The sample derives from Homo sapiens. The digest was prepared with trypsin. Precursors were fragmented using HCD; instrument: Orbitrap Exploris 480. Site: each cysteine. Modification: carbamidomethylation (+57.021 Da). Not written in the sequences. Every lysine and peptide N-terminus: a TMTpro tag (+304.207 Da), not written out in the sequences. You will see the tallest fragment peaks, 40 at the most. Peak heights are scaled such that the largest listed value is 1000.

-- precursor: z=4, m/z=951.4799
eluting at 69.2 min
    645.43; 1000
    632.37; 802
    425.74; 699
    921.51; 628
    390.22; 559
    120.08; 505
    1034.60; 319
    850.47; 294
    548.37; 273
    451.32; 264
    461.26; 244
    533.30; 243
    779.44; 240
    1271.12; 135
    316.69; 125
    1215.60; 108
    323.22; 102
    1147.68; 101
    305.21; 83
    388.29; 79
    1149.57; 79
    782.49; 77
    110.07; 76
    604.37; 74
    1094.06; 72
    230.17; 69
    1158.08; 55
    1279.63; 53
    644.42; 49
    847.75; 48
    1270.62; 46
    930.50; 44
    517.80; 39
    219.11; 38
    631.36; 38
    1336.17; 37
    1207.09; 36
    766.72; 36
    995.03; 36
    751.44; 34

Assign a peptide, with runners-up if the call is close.
GGNVFAALIQDQS[Phospho]EEEEEEEKHPPK (99%)

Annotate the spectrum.
110.07 imm(H), 120.08 imm(F), 219.11 internal FA, 305.21 tag ion, 323.22 y3++, 451.32 y1, 533.30 b3, 548.37 y2, 604.37 a4, 632.37 b4, 645.43 y3, 751.44 a5, 779.44 b5, 782.49 y4, 850.47 b6, 921.51 b7, 930.50 y10++, 995.03 y11++, 1034.60 b8, 1094.06 y13-H3PO4++, 1147.68 b9, 1158.08 y14-H3PO4++, 1215.60 y15-H3PO4++, 1279.63 y16-H3PO4++, 1336.17 y17-H3PO4++

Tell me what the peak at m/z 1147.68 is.
For m/z 1147.68, the assignment is b9: the first 9 residues (GGNVFAALI), charge 1+.

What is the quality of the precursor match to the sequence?
The deviation from the calculated m/z of 951.4803 is -0.4 ppm.

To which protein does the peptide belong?
ATP-binding cassette sub-family F member 1 (ABCF1, Q8NE71), residues 128 to 152.

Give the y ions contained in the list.
y1, y2, y3, y4, y10 and y11.